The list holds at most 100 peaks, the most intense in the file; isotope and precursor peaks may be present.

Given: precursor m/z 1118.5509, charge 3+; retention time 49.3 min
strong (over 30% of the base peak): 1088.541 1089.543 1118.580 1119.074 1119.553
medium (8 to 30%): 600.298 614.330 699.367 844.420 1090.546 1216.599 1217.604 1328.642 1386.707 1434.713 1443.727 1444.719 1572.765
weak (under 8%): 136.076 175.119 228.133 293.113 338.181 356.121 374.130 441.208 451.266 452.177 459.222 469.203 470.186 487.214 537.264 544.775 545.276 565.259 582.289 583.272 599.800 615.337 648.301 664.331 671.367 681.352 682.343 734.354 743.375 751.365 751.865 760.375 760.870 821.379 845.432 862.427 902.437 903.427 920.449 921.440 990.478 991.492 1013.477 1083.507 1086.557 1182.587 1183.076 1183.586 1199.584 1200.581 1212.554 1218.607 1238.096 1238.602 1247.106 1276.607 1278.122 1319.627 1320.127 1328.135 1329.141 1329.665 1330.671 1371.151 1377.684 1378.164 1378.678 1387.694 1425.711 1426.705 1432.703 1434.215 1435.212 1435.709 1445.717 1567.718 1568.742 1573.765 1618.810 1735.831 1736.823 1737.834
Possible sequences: {"GNDSILVYQGKEQSVYEGGLQPFTEYLYR": 0.99}
Chemical formula: C152H225N37O49; Error: +1.7 ppm; Explained intensity: 67%; Bonds covered: 22 of 28; Precursor neutral mass: 3352.631 Da
Ion assignments:
- 136.076: imm Y
- 175.119: y1
- 228.133: int(GGL)
- 293.113: int(YE)
- 338.181: y2
- 356.121: b4-18
- 374.130: b4
- 451.266: y3
- 459.222: a5
- 469.203: b5-18
- 470.186: b5-17
- 487.214: b5
- 544.775: y8(2+)
- 545.276: y8(2+) M+1
- 582.289: b6-18
- 583.272: b6-17
- 599.800: y9-18(2+)
- 600.298: b6
- 614.330: y4
- 615.337: y4 M+1
- 681.352: b7-18
- 682.343: b7-17
- 699.367: b7
- 743.375: y5
- 751.365: b14-18(2+)
- 751.865: b14-18(2+) M+1
- 760.375: b14(2+)
- 760.870: b14(2+) M+1
- 844.420: y6
- 862.427: b8
- 990.478: b9
- 991.492: y7
- 1088.541: y8
- 1089.543: y8 M+1
- 1090.546: y8 M+2
- 1182.587: y20(2+)
- 1199.584: y9-17
- 1200.581: y9-17 M+1
- 1216.599: y9
- 1217.604: y9 M+1
- 1218.607: y9 M+2
- 1238.096: y21-17(2+)
- 1238.602: y21-17(2+) M+1
- 1247.106: b23-17(2+)
- 1319.627: y22-17(2+)
- 1320.127: y22-17(2+) M+1
- 1328.135: y22(2+)
- 1328.642: y22(2+) M+1
- 1329.141: y22(2+) M+2
- 1329.665: y10
- 1330.671: y10 M+1
- 1377.684: y23(2+)
- 1386.707: y11
- 1425.711: y12-18
- 1426.705: y12-18 M+1
- 1432.703: b13
- 1434.215: y24(2+)
- 1434.713: y24(2+) M+1
- 1435.212: y24(2+) M+2
- 1435.709: y24(2+) M+3
- 1443.727: y12
- 1444.719: y12 M+1
- 1445.717: y12 M+2
- 1572.765: y13
- 1573.765: y13 M+1
- 1618.810: b15
- 1735.831: y14
- 1736.823: y14 M+1
- 1737.834: y14 M+2

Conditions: Experimental condition: run type: standard. MS/MS fragmentation: HCD. Source: synthetic peptides.